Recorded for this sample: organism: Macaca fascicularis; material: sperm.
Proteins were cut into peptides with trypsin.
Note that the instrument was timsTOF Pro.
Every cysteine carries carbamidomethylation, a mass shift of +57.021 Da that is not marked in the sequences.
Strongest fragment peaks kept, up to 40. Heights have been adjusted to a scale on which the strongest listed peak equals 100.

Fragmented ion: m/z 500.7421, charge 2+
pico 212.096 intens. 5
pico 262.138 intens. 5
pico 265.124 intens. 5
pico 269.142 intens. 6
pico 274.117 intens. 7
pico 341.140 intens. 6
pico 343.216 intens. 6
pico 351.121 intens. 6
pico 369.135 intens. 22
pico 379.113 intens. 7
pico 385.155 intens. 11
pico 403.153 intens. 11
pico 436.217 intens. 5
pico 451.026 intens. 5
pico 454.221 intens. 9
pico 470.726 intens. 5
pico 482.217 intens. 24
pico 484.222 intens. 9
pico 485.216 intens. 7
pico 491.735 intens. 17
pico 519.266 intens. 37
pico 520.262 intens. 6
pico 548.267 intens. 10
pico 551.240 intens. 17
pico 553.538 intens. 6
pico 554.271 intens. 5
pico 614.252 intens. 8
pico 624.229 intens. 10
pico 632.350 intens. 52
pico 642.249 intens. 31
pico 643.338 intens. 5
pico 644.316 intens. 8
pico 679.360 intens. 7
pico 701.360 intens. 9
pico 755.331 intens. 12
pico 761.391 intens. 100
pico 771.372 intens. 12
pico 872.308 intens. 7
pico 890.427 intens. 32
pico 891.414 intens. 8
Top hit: QE(-18.01)ELCLAR
Estimated probability: 60%
Next best: none of these 40%
Annotated peaks: 274.117: int(LC) | 341.140: a3 | 369.135: b3 | 454.221: a4 | 482.217: b4 | 491.735: prec-H2O^2 | 519.266: y4 | 614.252: a5 | 632.350: y5 | 642.249: b5 | 755.331: b6 | 761.391: y6